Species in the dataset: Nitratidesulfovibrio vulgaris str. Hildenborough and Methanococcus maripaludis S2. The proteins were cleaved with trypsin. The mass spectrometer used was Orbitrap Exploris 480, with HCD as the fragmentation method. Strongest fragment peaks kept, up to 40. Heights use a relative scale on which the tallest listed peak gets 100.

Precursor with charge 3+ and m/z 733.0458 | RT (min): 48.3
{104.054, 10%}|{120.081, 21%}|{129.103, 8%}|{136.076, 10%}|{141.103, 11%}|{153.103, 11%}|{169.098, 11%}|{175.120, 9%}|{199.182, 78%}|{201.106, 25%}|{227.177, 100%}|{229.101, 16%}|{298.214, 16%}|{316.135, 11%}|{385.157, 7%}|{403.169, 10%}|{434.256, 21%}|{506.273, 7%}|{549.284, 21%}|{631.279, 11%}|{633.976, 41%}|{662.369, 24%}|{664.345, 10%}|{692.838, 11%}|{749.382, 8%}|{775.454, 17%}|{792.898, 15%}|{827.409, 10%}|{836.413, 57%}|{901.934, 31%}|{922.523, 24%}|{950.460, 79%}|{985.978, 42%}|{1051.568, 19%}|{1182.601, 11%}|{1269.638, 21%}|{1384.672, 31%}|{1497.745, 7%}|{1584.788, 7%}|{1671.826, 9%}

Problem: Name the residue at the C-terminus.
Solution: That is arginine (R).

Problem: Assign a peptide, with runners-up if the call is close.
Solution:
#1 ILAPMSSIDSMEFLLDKMR | 0.99

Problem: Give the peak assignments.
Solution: 175.120 = y1, 434.256 = y3, 549.284 = y4, 662.369 = y5, 775.454 = y6, 922.523 = y7, 1051.568 = y8, 1182.601 = y9, 1269.638 = y10, 1384.672 = y11, 692.838 = y11++, 1497.745 = y12, 749.382 = y12++, 1584.788 = y13, 792.898 = y13++, 1671.826 = y14, 836.413 = y14++, 901.934 = y15++, 950.460 = y16++, 633.976 = y16+++, 985.978 = y17++, 227.177 = b2, 298.214 = b3, 827.409 = y14-H2O++, 199.182 = a2, 141.103 = int. AP-CO, 169.098 = int. AP, 201.106 = int. PM-CO, 229.101 = int. PM, 316.135 = int. PMS, 403.169 = int. PMSS, 631.279 = int. PMSSID, 104.054 = imm M, 120.081 = imm F